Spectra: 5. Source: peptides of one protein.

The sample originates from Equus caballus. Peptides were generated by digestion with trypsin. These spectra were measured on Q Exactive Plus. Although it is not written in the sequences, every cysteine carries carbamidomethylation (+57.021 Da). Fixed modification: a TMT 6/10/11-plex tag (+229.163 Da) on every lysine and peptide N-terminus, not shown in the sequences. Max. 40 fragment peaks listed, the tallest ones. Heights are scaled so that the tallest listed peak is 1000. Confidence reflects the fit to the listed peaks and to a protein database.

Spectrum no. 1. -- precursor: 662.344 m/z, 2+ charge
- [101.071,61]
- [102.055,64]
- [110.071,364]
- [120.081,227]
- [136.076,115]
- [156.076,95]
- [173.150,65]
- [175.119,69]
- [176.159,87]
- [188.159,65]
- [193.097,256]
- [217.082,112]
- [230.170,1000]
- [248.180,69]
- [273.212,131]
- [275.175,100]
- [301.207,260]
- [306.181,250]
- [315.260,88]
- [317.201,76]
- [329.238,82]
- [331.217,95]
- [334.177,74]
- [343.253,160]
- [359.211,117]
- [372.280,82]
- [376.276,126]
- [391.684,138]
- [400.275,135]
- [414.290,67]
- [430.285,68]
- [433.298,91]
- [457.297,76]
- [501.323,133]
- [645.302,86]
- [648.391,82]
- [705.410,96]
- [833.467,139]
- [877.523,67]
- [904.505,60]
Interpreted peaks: b1 +L at 343.253, b2 +A at 414.290, b3 +S at 501.323, b4 +F at 648.391, b5 +G at 705.410, b6 +Q at 833.467, b7 +A at 904.505, y1-H2O at 102.055, y2-NH3 at 217.082, a1 at 315.260, imm(Q) at 101.071, imm(F) at 120.081, intact tag at 230.170
Proposed sequence: LASFGQAEGNT (0.99)

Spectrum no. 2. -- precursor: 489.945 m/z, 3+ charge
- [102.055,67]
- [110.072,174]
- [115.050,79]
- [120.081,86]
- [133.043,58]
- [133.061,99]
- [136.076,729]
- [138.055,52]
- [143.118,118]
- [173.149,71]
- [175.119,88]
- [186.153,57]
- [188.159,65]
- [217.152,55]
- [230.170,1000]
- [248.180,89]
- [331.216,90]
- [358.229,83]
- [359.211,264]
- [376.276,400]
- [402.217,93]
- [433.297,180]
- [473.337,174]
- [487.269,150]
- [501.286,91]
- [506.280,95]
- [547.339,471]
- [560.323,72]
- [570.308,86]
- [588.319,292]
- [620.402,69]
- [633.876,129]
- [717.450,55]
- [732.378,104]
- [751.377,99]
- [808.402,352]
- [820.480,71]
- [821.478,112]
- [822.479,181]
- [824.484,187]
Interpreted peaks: y1 +K at 376.276, y2 +G at 433.297, y2²⁺ at 217.152, y4 +GG at 547.339, y6 +GL at 717.450, b1 +E at 359.211, b2 +Q at 487.269, b3 +T at 588.319, b4 +Y at 751.377, b5 +G at 808.402, b3-H2O at 570.308, a1 at 331.216, a3 at 560.323, GG internal at 115.050, imm(E) at 102.055, imm(Y) at 136.076, intact tag at 230.170
Proposed sequence: EQTYGLGGGK (0.99)

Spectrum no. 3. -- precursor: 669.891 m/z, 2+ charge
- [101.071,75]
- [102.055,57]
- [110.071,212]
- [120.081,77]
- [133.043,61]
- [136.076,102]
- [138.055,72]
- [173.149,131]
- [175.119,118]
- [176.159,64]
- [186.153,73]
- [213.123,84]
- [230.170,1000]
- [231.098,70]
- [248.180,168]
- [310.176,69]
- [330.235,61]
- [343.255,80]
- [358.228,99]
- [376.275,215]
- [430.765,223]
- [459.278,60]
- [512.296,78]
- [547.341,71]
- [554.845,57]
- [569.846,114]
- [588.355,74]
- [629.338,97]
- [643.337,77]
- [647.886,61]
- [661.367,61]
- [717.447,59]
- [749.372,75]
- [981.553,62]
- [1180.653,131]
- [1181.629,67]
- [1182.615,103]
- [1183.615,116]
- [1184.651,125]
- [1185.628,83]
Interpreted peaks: y1 +K at 376.275, y4 +GGG at 547.341, y6 +GL at 717.447, y8 +TY at 981.553, b1 +Q at 358.228, b2 +T at 459.278, a1 at 330.235, imm(Q) at 101.071, imm(Y) at 136.076, intact tag at 230.170
Proposed sequence: QTYGLGGGK (0.99)

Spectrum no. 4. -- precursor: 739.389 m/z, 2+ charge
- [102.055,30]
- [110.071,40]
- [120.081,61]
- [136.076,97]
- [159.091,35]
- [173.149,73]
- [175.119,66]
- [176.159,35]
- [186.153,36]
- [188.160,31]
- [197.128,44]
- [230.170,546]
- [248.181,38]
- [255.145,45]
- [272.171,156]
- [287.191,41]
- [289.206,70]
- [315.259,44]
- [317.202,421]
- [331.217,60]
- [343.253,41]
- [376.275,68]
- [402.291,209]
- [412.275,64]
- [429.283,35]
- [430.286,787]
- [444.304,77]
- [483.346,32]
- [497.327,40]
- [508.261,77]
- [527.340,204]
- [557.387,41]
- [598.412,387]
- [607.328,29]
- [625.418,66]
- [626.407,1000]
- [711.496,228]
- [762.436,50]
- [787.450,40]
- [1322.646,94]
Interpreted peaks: y1 +R at 175.119, y2 +P at 272.171, b1 +S at 317.202, b2 +I at 430.286, b5 +GFQ at 762.436, y2-NH3 at 255.145, b2-H2O at 412.275, a1 at 289.206, a2 at 402.291, imm(E) at 102.055, imm(F) at 120.081, imm(W) at 159.091, intact tag at 230.170
Proposed sequence: SIGFQWEEPR (0.98)

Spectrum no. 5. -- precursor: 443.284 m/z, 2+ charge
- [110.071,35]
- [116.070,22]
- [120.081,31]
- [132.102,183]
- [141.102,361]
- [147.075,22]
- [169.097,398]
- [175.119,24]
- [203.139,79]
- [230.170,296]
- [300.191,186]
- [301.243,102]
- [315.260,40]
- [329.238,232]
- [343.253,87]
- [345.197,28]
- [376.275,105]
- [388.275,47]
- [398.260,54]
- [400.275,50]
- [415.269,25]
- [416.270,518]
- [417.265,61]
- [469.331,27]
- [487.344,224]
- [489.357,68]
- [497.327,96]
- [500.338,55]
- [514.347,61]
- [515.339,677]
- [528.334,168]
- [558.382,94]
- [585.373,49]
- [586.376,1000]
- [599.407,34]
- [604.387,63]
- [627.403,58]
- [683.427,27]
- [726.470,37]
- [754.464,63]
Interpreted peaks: y1 +L at 132.102, y2 +A at 203.139, y3 +P at 300.191, b1 +V at 329.238, b2 +S at 416.270, b3 +V at 515.339, b4 +A at 586.376, b5 +P at 683.427, b6 +A at 754.464, b2-H2O at 398.260, b3-H2O at 497.327, a1 at 301.243, a2 at 388.275, a3 at 487.344, a4 at 558.382, a6 at 726.470, AP-CO internal at 141.102, AP internal at 169.097, intact tag at 230.170
Proposed sequence: VSVAPAL (0.99)

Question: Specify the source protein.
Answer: Jacalin-type lectin domain-containing protein (A0A3Q2I8J7).

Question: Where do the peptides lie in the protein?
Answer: EQTYGLGGGK (63-72), QTYGLGGGK (64-72), VSVAPAL (89-95), LASFGQAEGNT (154-164), SIGFQWEEPR (190-199).

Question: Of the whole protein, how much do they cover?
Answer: 18% coverage, from 38 of 216 residues.